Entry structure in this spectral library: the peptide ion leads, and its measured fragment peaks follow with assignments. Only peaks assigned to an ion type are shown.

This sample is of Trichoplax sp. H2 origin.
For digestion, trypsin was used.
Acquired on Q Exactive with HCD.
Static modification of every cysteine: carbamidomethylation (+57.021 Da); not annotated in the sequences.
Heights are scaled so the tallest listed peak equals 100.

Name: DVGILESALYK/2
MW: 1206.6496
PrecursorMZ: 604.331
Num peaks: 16
84.045 12 E-H2O immonium
84.081 8 K-NH3 immonium
86.097 100 L/I immonium
102.055 5 E immonium
129.102 21 y(1)-H2O
130.087 7 y(1)-NH3
136.076 19 Y immonium
147.113 14 y(1)
187.107 85 a(2)
215.103 21 b(2)
272.124 31 b(3)
310.178 4 y(2)
423.263 4 y(3)
710.370 17 y(6)
823.450 29 y(7)
993.559 15 y(9)
Est. probability: 0.99

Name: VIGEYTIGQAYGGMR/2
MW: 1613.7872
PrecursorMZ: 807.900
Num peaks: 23
136.075 15 Y immonium
175.118 20 y(1)
185.165 100 a(2)
187.071 7 internal GE
213.159 42 b(2)
247.107 4 internal YT-H2O
265.118 6 internal YT
270.180 18 b(3)
371.230 5 a(4)
399.222 13 b(4)
420.200 20 y(4)
451.182 5 internal GEYT
583.263 23 y(5)
645.326 6 b(6)-H2O
654.303 23 y(6)
782.362 13 y(7)
822.361 5 y(8)-NH3
839.382 100 y(8)
952.462 29 y(9)
1053.522 32 y(10)
1216.578 35 y(11)
1345.628 5 y(12)
1402.644 50 y(13)
Est. probability: 0.99

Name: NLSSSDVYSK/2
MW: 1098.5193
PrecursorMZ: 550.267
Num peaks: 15
84.081 40 K-NH3 immonium
86.097 58 L/I immonium
87.056 3 a(1)
88.040 13 D immonium
129.102 45 y(1)-H2O
130.087 6 y(1)-NH3
136.076 12 Y immonium
147.112 21 y(1)
200.139 100 a(2)
228.134 22 b(2)
234.145 11 y(2)
377.131 4 internal SSSD
397.209 14 y(3)
698.331 4 y(6)
872.397 28 y(8)
Est. probability: 0.98

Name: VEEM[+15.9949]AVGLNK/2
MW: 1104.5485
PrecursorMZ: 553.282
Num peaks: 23
84.045 17 E-H2O immonium
84.081 71 K-NH3 immonium
86.097 82 L/I immonium
87.056 6 N immonium
102.055 25 E immonium
129.102 100 y(1)-H2O
130.086 26 y(1)-NH3
147.113 49 y(1)
201.123 89 a(2)
228.135 3 internal LN
229.118 60 b(2)
244.127 6 y(2)-NH3
259.073 6 internal EM[+15.9949]-H2O
261.156 27 y(2)
277.085 4 internal EM[+15.9949]
358.160 5 b(3)
431.261 39 y(4)
530.327 18 y(5)
601.367 25 y(6)
748.400 5 y(7)
813.447 17 y(8)-CH4SO
859.434 3 y(8)-H2O
877.443 18 y(8)
Est. probability: 0.99

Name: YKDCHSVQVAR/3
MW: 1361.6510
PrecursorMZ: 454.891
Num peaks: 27
72.081 11 V immonium
84.045 6 Q-NH3 immonium
84.081 58 K-NH3 immonium
101.071 5 Q immonium
110.072 23 H immonium
136.076 100 Y immonium
158.092 2 y(1)-NH3
175.119 19 y(1)
225.098 1 internal HS
229.130 2 y(2)-NH3
246.155 5 y(2)
276.064 1 internal DC
298.096 3 internal CH
345.224 9 y(3)
387.152 2 b(6)-H2O++
389.719 2 y(7)-H2O++
396.159 3 b(6)++
398.724 9 y(7)++
413.123 3 internal DCH
469.733 5 y(8)-H2O++
473.282 18 y(4)
478.739 5 y(8)++
527.745 1 y(9)-NH3++
536.254 5 y(9)++
572.351 8 y(5)
600.299 5 y(10)++
659.383 11 y(6)
Est. probability: 0.99